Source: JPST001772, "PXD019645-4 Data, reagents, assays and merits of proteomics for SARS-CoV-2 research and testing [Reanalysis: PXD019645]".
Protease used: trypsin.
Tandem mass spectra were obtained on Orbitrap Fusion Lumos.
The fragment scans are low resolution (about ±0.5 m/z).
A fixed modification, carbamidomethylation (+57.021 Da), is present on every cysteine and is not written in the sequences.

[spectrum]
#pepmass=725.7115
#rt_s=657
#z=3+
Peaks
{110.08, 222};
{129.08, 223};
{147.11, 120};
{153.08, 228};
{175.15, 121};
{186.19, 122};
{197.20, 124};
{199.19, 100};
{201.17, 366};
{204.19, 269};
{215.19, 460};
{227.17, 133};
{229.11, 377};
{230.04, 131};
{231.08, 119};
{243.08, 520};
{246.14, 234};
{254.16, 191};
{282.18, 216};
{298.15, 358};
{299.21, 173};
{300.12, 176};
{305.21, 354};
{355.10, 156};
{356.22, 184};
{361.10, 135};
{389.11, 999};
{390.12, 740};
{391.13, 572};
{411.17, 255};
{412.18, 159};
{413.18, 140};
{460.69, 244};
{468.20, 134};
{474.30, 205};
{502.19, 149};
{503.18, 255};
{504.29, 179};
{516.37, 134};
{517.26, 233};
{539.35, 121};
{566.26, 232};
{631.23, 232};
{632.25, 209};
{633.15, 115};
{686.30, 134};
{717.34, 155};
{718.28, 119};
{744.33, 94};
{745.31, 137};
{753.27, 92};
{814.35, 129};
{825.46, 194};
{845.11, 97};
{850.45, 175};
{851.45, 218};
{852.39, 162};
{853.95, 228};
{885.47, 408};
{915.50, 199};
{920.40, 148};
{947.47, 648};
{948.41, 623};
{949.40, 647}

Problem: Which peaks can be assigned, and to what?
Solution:
175.15	y1 +R
539.35	y4 +HNL
686.30	y5 +F
814.35	y6 +Q
915.50	y7 +T
825.46	y14^2+
853.95	y15^2+ +G
243.08	b2 +EI
356.22	b3 +I
516.37	b10^2+
745.31	b14^2+
215.19	a2
110.08	immonium H

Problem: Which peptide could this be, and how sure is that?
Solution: EIILGPSSAYTQTQFHNLR
Posterior probability: 99%

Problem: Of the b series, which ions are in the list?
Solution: b2, b3, b10 and b14.

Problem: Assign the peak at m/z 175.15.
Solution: The peak at m/z 175.15 is the ion y1, which here means the last residue (R), charge 1+.